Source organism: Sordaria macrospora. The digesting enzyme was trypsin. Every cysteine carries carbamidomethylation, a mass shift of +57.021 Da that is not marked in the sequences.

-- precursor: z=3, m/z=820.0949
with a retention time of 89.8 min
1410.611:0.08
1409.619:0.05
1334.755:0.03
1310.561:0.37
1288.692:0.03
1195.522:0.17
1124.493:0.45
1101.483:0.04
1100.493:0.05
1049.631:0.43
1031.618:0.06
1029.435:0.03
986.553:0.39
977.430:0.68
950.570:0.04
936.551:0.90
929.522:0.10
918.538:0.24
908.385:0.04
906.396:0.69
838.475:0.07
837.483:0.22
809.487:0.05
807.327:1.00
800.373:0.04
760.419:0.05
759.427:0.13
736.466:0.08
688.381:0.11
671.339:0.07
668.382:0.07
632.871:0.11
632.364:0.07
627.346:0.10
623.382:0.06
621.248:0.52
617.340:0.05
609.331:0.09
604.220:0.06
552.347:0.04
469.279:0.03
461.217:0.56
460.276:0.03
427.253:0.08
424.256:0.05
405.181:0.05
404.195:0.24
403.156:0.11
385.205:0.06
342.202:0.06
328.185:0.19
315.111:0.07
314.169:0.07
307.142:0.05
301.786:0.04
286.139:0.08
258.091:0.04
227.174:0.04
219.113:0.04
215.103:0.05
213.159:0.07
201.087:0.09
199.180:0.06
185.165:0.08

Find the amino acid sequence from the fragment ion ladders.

The precursor's neutral mass is 2457.263 Da, given m/z 820.0949 and charge 3+.

Start at 19.018 (water plus a proton) and follow the y series from the C-terminus:
y2 307.142: +288.124 = a gap, perhaps C(+57.02) + K
y3 404.195: +97.053 = P
y4 461.217: +57.022 = G
y5 621.248: +160.031 = C(+57.02)
y6 807.327: +186.079 = W
y7 906.396: +99.069 = V
y8 977.430: +71.034 = A
y9 1124.493: +147.063 = F
y10 1195.522: +71.029 = A
y11 1310.561: +115.039 = D
y12 1409.619: +99.058 = V
Interval from the last y ion to the full peptide (MH+): 1048.65 = unidentified residues

b-ion series, N-terminus onward, starting at 1.007 (a proton):
b2 201.087: +200.080 = a gap, perhaps A + E
b3 314.169: +113.082 = L/I
b4 385.205: +71.036 = A
b6 627.346: +242.141 = a gap, perhaps E + L/I, or K + N
b8 837.483: +210.137 = a gap, perhaps L/I + P
b9 936.551: +99.068 = V
b10 1049.631: +113.080 = L/I
b? 1334.755: +285.124 = a gap, perhaps E + R

What the steps support is <200.080>LA<242.141><210.137>VLVDAFAVWCGP<288.124>; they leave the rest open. Each L may be isoleucine.

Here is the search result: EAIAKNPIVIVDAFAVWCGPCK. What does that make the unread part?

200.080: EA, 200.080 by calculation
242.141: KN, 242.138 by calculation
210.137: PI, 210.137 by calculation
288.124: C[Carbamidomethyl]K, 288.126 by calculation
Total: 2457.255 Da calculated, 2457.263 Da from the precursor.

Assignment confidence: 99%
Ion assignments: internal IV-CO (185.165) | b2 (201.087) | internal IV (213.159) | internal VD (215.103) | internal AF (219.113) | internal PC (258.091) | internal VDA (286.139) | y2 (307.142) | b3 (314.169) | internal CGP (315.111) | internal IVD (328.185) | b4 (385.205) | y3 (404.195) | internal NPIV (424.256) | internal VIVD (427.253) | y4 (461.217) | y5-NH3 (604.220) | b6-H2O (609.331) | y5 (621.248) | b6 (627.346) | b12++ (632.364) | y6 (807.327) | a8 (809.487) | b8 (837.483) | y7 (906.396) | b9-H2O (918.538) | b9 (936.551) | y8 (977.430) | b10-H2O (1031.618) | b10 (1049.631) | y9 (1124.493) | y10 (1195.522) | y11 (1310.561) | b13 (1334.755) | y12 (1409.619) | y12 isotope (1410.611)
Probable second peptide in the scan: LLDPTMEDNAASDVGGLAAELVEK [z=3] - b2 (227.174) | b3 (342.202) | b6 (671.339) | y6 (688.381) | y7 (759.427) | y9 (929.522) | y10 (986.553) | b10 (1100.493)